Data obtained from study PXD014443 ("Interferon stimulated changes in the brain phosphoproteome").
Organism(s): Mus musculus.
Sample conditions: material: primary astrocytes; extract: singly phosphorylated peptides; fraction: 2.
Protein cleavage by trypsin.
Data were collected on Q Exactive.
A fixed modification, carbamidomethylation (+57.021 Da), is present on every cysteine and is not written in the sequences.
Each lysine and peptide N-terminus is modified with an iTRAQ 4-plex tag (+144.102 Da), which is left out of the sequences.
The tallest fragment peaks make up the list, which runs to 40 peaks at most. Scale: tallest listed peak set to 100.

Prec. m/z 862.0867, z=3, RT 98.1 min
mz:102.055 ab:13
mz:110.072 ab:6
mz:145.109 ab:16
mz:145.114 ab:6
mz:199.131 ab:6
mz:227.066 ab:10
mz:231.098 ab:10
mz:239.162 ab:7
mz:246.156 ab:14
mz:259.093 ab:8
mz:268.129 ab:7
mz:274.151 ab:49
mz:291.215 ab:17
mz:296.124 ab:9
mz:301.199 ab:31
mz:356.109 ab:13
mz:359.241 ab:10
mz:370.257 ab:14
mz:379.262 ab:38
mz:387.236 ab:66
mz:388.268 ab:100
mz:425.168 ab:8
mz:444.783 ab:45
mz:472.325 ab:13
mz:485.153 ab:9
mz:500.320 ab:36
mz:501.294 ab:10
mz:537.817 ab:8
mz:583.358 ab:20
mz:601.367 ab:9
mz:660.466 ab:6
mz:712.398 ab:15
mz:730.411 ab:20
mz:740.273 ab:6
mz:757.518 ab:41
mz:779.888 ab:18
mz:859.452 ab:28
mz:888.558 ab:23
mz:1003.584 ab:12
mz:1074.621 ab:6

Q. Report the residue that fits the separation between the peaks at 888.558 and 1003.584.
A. The gap amounts to 115.026; the matching residue is aspartate (D) at residue mass 115.027.

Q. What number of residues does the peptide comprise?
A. Length: 18 residues.

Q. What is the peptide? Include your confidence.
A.
  EIITEEPS[Phospho]EEEADMPKPK | 0.99

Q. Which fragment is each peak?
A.
  102.055 imm E
  145.109 cleaved tag
  231.098 internal TE
  246.156 a1
  259.093 internal EE
  274.151 b1
  291.215 y1
  359.241 a2
  370.257 y2-H2O
  379.262 y4++
  387.236 b2
  388.268 y2
  444.783 y5++
  472.325 a3
  500.320 b3
  501.294 internal MPK
  537.817 y7++
  583.358 b4-H2O
  601.367 b4
  660.466 y3
  712.398 b5-H2O
  730.411 b5
  757.518 y4
  859.452 b6
  888.558 y5
  1003.584 y6
  1074.621 y7